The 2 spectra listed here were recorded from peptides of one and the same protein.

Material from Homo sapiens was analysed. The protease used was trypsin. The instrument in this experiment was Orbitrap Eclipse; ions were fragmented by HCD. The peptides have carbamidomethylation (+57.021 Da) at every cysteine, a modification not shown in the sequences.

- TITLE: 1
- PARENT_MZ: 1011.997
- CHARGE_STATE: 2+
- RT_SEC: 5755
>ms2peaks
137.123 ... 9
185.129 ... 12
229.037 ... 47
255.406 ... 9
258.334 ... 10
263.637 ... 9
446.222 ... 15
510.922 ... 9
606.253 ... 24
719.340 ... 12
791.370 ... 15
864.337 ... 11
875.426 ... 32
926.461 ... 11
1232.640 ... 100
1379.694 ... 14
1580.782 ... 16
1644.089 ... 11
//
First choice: IAEESNFPFIK(fo)ICSPDK
Certainty: 90%
Also possible: none in contention
Ions assigned: 185.129: b2+; 446.222: y4+; 606.253: y5+; 719.340: y6+; 791.370: b7+; 875.426: y7+; 1232.640: y10+; 1379.694: y11+; 1580.782: y13+

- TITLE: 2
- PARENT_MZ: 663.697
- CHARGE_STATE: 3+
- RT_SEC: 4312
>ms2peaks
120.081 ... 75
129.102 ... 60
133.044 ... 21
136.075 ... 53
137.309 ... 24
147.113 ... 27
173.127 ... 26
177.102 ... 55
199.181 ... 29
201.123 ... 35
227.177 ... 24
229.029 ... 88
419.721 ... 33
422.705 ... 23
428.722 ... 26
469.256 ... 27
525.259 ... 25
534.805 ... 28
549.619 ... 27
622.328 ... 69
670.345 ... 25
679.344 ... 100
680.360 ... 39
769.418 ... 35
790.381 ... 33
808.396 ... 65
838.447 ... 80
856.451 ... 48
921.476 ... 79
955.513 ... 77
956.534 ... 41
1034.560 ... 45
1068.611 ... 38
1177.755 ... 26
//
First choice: SDRTPLVSVLLEGPPHSGK
Certainty: 99%
Also possible: none in contention
Ions assigned: 129.102: y1-H2O+; 147.113: y1+; 199.181: int LL-CO; 227.177: int LL; 419.721: b8-H2O++; 428.722: b8++; 469.256: b9-H2O++; 534.805: b10++; 622.328: y6+; 670.345: b6+; 679.344: y7+; 769.418: b7+; 790.381: y8-H2O+; 808.396: y8+; 838.447: b8-H2O+; 856.451: b8+; 921.476: y9+; 955.513: b9+; 1034.560: y10+; 1068.611: b10+

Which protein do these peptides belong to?
Vesicle-fusing ATPase (NSF, P46459).

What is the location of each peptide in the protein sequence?
SDRTPLVSVLLEGPPHSGK (531-549), IAEESNFPFIKICSPDK (556-572).

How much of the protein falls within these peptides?
Of 744 residues, they cover 36 (5%).